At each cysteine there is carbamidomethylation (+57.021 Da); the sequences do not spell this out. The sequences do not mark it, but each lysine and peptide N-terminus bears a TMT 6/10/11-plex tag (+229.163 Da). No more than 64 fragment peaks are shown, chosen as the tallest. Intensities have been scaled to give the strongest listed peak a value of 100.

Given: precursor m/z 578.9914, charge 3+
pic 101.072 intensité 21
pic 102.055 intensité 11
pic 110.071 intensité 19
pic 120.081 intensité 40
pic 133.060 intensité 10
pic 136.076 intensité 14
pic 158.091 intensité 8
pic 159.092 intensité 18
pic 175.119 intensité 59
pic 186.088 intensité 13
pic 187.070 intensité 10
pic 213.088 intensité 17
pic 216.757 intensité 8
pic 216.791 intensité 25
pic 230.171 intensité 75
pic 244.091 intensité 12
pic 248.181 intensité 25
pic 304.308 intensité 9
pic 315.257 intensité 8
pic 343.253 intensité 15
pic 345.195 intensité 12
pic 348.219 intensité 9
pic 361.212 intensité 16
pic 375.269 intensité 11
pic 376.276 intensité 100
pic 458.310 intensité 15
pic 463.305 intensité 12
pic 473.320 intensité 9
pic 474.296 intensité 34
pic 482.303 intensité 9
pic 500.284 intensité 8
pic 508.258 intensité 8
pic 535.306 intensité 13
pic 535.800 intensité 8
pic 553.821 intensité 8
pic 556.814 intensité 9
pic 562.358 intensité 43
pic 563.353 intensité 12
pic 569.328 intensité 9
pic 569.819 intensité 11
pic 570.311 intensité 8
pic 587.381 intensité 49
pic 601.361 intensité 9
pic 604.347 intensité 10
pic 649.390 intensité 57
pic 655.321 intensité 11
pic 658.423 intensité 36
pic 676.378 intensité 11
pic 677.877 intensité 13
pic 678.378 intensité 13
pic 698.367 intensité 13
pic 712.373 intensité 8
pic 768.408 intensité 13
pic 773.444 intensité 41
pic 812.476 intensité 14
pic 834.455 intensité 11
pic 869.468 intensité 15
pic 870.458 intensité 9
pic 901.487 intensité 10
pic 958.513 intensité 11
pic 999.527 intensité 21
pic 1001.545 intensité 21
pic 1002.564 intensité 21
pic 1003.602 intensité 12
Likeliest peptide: MLLADQGQSWK
Estimated probability: 0.99
Formula: C72[13C]8H129N17[15N]2O21S | Monoisotopic mass: 1733.9540 Da | Precursor error: -1.0 ppm | Matched intensity: 41% | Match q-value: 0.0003 | Residues the ladder does not order: Q6-Q8
Peak labels:
pic 101.072 intensité 21 <immonium Q>
pic 102.055 intensité 11 <unassigned>
pic 110.071 intensité 19 <unassigned>
pic 120.081 intensité 40 <unassigned>
pic 133.060 intensité 10 <unassigned>
pic 136.076 intensité 14 <unassigned>
pic 158.091 intensité 8 <unassigned>
pic 159.092 intensité 18 <immonium W>
pic 175.119 intensité 59 <unassigned>
pic 186.088 intensité 13 <unassigned>
pic 187.070 intensité 10 <unassigned>
pic 213.088 intensité 17 <unassigned>
pic 216.757 intensité 8 <unassigned>
pic 216.791 intensité 25 <unassigned>
pic 230.171 intensité 75 <intact tag>
pic 244.091 intensité 12 <unassigned>
pic 248.181 intensité 25 <unassigned>
pic 304.308 intensité 9 <unassigned>
pic 315.257 intensité 8 <unassigned>
pic 343.253 intensité 15 <unassigned>
pic 345.195 intensité 12 <unassigned>
pic 348.219 intensité 9 <unassigned>
pic 361.212 intensité 16 <b1>
pic 375.269 intensité 11 <unassigned>
pic 376.276 intensité 100 <y1>
pic 458.310 intensité 15 <unassigned>
pic 463.305 intensité 12 <unassigned>
pic 473.320 intensité 9 <unassigned>
pic 474.296 intensité 34 <b2>
pic 482.303 intensité 9 <unassigned>
pic 500.284 intensité 8 <unassigned>
pic 508.258 intensité 8 <unassigned>
pic 535.306 intensité 13 <unassigned>
pic 535.800 intensité 8 <unassigned>
pic 553.821 intensité 8 <unassigned>
pic 556.814 intensité 9 <unassigned>
pic 562.358 intensité 43 <y2>
pic 563.353 intensité 12 <unassigned>
pic 569.328 intensité 9 <unassigned>
pic 569.819 intensité 11 <unassigned>
pic 570.311 intensité 8 <unassigned>
pic 587.381 intensité 49 <b3>
pic 601.361 intensité 9 <unassigned>
pic 604.347 intensité 10 <unassigned>
pic 649.390 intensité 57 <y3>
pic 655.321 intensité 11 <unassigned>
pic 658.423 intensité 36 <b4>
pic 676.378 intensité 11 <unassigned>
pic 677.877 intensité 13 <unassigned>
pic 678.378 intensité 13 <unassigned>
pic 698.367 intensité 13 <unassigned>
pic 712.373 intensité 8 <unassigned>
pic 768.408 intensité 13 <unassigned>
pic 773.444 intensité 41 <b5>
pic 812.476 intensité 14 <unassigned>
pic 834.455 intensité 11 <unassigned>
pic 869.468 intensité 15 <unassigned>
pic 870.458 intensité 9 <unassigned>
pic 901.487 intensité 10 <unassigned>
pic 958.513 intensité 11 <unassigned>
pic 999.527 intensité 21 <unassigned>
pic 1001.545 intensité 21 <unassigned>
pic 1002.564 intensité 21 <unassigned>
pic 1003.602 intensité 12 <unassigned>

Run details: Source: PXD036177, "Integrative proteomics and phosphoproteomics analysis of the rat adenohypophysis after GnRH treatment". The sample was prepared from Rattus norvegicus. Recorded for this sample: material: adenohypophysis; multiplexed conditions: negative control and GnRH (gonadorelin) treated. The digest was prepared with trypsin. The peptide ions were fragmented by HCD; the mass spectrometer was Q Exactive HF.